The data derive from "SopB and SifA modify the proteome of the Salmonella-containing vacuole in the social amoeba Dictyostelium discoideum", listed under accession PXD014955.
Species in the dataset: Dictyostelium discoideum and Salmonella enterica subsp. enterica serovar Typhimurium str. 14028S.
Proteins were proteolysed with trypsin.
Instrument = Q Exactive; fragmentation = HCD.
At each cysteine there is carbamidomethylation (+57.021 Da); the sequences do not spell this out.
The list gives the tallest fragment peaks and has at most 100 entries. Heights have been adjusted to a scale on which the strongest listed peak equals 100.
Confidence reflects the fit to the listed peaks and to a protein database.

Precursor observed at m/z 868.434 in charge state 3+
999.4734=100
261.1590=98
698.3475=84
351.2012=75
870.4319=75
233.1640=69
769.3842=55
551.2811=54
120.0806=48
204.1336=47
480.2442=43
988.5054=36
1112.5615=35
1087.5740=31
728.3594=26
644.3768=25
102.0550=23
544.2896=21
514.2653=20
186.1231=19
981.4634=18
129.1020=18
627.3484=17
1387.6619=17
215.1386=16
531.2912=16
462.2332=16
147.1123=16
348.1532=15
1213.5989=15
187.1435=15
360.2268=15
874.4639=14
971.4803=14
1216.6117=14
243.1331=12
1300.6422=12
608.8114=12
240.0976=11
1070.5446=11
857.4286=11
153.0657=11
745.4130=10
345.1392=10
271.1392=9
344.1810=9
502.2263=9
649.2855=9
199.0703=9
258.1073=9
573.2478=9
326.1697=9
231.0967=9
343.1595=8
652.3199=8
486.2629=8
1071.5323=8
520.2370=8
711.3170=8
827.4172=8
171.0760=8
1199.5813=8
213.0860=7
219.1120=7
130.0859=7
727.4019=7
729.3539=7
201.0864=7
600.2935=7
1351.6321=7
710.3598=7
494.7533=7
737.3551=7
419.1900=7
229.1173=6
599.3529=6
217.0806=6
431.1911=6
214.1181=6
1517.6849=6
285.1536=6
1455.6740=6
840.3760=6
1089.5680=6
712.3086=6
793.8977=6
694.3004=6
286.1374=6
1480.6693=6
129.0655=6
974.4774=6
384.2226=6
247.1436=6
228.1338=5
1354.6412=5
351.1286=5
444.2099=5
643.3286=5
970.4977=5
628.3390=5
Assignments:
| m/z | ion |
|---|---|
| 102.0550 | immonium E |
| 120.0806 | immonium F |
| 129.1020 | y(1)-18 |
| 130.0859 | y(1)-17 |
| 147.1123 | y(1) |
| 186.1231 | y(2)-18 |
| 187.1435 | int LT-28 |
| 199.0703 | int ES-18 |
| 201.0864 | int AE |
| 204.1336 | y(2) |
| 213.0860 | int TE-18 |
| 214.1181 | int NV |
| 215.1386 | int LT |
| 217.0806 | int ES |
| 219.1120 | int AF |
| 228.1338 | int NL |
| 229.1173 | int VE |
| 231.0967 | int TE |
| 233.1640 | a(2) |
| 243.1331 | int LE |
| 247.1436 | int FV |
| 261.1590 | b(2) |
| 271.1392 | int VGN |
| 285.1536 | int GNL |
| 326.1697 | int LTE-18 |
| 343.1595 | int ENV |
| 344.1810 | int LTE |
| 345.1392 | int TEN |
| 348.1532 | int FAE |
| 351.2012 | y(3) |
| 360.2268 | b(3) |
| 384.2226 | int VGNL |
| 419.1900 | int AFAE |
| 444.2099 | int TENV |
| 462.2332 | y(4)-18 |
| 480.2442 | y(4) |
| 514.2653 | b(5)-17 |
| 531.2912 | b(5) |
| 551.2811 | y(5) |
| 627.3484 | b(6)-17 |
| 644.3768 | b(6) |
| 698.3475 | y(6) |
| 769.3842 | y(7) |
| 857.4286 | b(8)-17 |
| 870.4319 | y(8) |
| 874.4639 | b(8) |
| 970.4977 | b(9)-18 |
| 971.4803 | b(9)-17 |
| 981.4634 | y(9)-18 |
| 988.5054 | b(9) |
| 999.4734 | y(9) |
| 1070.5446 | b(10)-17 |
| 1087.5740 | b(10) |
| 1112.5615 | y(10) |
| 1199.5813 | b(11)-17 |
| 1213.5989 | y(11) |
| 1216.6117 | b(11) |
| 1300.6422 | y(12) |
| 1387.6619 | y(13) |
Putative IDs: {"IFVGNLTENVESSTLETAFAEFGK": "99%"}
Modifications: none
Elemental formula: C117H179N27O40
Monoisotopic mass: 2602.2803 Da
Cleavages seen: 20 of 23
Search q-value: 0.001
Protein match: RNA-binding region RNP-1 domain-containing protein (DDB_G0284167, Q54Q30)
Species: Dictyostelium discoideum